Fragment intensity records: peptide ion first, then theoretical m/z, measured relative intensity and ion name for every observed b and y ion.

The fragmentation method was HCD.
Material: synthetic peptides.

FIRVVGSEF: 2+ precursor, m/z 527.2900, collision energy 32
166.086:890 = y1
261.160:20 = b2
295.129:30 = y2
308.202:20 = b5 2+
417.261:130 = b3
516.329:90 = b4
615.398:300 = b5
672.419:240 = b6
759.451:460 = b7
793.420:170 = y7
888.494:1000 = b8
906.504:40 = y8

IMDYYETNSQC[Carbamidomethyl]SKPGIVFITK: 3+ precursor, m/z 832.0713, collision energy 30
147.113:70 = y1
245.132:280 = b2
248.160:240 = y2
360.159:510 = b3
361.245:100 = y3
437.773:20 = y8 2+
508.313:180 = y4
523.222:70 = b4
607.381:120 = y5
625.352:30 = y11 2+
732.898:90 = y13 2+
777.487:20 = y7
789.919:170 = y14 2+
840.443:460 = y15 2+
874.540:540 = y8
904.964:620 = y16 2+
986.496:790 = y17 2+
1068.027:340 = y18 2+
1089.667:110 = y10
1125.541:1000 = y19 2+
1191.061:280 = y20 2+
1249.697:100 = y11
1464.788:50 = y13

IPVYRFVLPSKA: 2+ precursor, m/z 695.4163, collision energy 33
211.144:180 = b2
218.150:450 = y2
305.182:120 = y3
310.213:30 = b3
388.726:30 = b6 2+
402.235:860 = y4
438.261:170 = b7 2+
473.276:20 = b4
494.803:60 = b8 2+
515.319:150 = y5
543.329:10 = b9 2+
586.845:20 = b10 2+
590.348:20 = y10 2+
629.377:80 = b5
638.874:650 = y11 2+
650.892:60 = b11 2+
761.456:20 = y7
776.445:50 = b6
875.514:850 = b7
917.557:40 = y8
988.598:1000 = b8
1080.620:100 = y9
1172.683:220 = b10
1179.688:140 = y10
1276.741:160 = y11

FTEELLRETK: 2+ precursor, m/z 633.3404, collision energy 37
147.113:250 = y1
248.160:340 = y2
249.123:380 = b2
377.203:50 = y3
378.166:70 = b3
380.240:40 = y6 2+
444.761:70 = y7 2+
507.209:100 = b4
509.282:160 = y8 2+
533.304:330 = y4
559.806:320 = y9 2+
620.293:30 = b5
646.388:550 = y5
759.472:610 = y6
888.515:750 = y7
889.478:410 = b7
1017.557:1000 = y8
1118.605:390 = y9

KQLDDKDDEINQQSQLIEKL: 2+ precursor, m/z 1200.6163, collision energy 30
257.161:125 = b2
260.197:875 = y2
370.245:375 = b3
389.239:750 = y3
485.272:1000 = b4
502.324:625 = y4
600.299:1000 = b5
615.408:500 = y5
728.394:500 = b6
743.466:250 = y6
785.871:125 = b13 2+
829.387:250 = b14 2+
830.498:625 = y7
843.421:500 = b7
893.416:625 = b15 2+
949.958:1000 = b16 2+
958.448:625 = b8
1006.500:750 = b17 2+
1071.021:875 = b18 2+
1072.540:375 = y18 2+
1086.615:250 = y9
1087.490:375 = b9
1135.069:875 = b19 2+
1136.569:375 = y19 2+
1313.742:125 = y11
1314.617:250 = b11

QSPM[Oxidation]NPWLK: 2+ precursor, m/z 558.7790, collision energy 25
147.113:180 = y1
216.098:160 = b2
260.197:60 = y2
446.276:20 = y3
451.234:1000 = y7 2+
494.750:60 = y8 2+
543.329:240 = y4
657.372:100 = y5
804.407:30 = y6
901.460:410 = y7
970.445:20 = b8
988.492:20 = y8

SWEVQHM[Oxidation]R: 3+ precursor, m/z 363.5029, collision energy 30
175.119:500 = y1
230.110:225 = y3 2+
274.119:600 = b2
294.140:125 = y4 2+
322.154:500 = y2
343.674:425 = y5 2+
403.161:75 = b3
408.195:400 = y6 2+
459.213:1000 = y3
501.235:100 = y7 2+
587.272:900 = y4
686.340:275 = y5
815.383:125 = y6

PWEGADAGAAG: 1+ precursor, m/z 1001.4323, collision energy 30
284.139:1000 = b2
413.182:780 = b3
470.203:400 = b4
541.241:510 = b5
656.267:800 = b6
727.305:240 = b7
784.326:160 = b8
855.363:240 = b9
926.400:100 = b10

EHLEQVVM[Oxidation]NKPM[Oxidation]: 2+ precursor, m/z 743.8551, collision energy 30
166.053:50 = y1
263.106:1000 = y2
267.109:870 = b2
380.193:610 = b3
391.201:100 = y3
505.244:110 = y4
509.235:230 = b4
637.294:200 = b5
652.279:190 = y5
679.334:170 = y11 2+
736.362:240 = b6
751.348:360 = y6
835.431:140 = b7
850.416:180 = y7
978.475:170 = y8
982.466:90 = b8
1107.517:270 = y9
1220.601:260 = y10
1224.604:90 = b10